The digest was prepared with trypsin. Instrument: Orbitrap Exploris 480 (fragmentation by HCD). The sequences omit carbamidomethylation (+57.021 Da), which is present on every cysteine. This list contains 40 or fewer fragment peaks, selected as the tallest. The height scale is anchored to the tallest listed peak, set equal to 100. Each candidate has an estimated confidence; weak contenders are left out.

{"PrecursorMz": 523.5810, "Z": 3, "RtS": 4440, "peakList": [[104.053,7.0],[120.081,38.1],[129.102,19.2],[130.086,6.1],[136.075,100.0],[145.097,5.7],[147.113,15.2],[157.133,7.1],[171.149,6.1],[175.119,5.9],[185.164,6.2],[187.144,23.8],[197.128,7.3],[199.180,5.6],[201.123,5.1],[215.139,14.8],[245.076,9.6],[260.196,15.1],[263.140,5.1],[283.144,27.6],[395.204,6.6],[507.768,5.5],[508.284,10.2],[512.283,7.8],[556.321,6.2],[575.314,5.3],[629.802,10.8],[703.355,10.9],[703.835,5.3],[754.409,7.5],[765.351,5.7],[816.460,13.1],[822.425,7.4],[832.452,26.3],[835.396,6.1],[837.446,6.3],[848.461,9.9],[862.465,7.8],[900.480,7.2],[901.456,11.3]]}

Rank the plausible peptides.
YFDELM(ox)ELHDLK
Chance of being right: 99%

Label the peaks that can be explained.
m/z 136.075: imm. Y
m/z 120.081: imm. F
m/z 283.144: a2
m/z 129.102: y1-18
m/z 147.113: y1
m/z 260.196: y2
m/z 629.802: y10^2
m/z 245.076: DE internal
m/z 512.283: y4
m/z 754.409: y6
m/z 104.053: imm. M
m/z 837.446: y7-64
m/z 130.086: y1-17
m/z 507.768: y8^2

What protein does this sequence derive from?
Uncharacterized protein (DWX27_04365, A0A412PGV5, Bacteroides intestinalis), residues 89 to 100.

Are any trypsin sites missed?
No, none.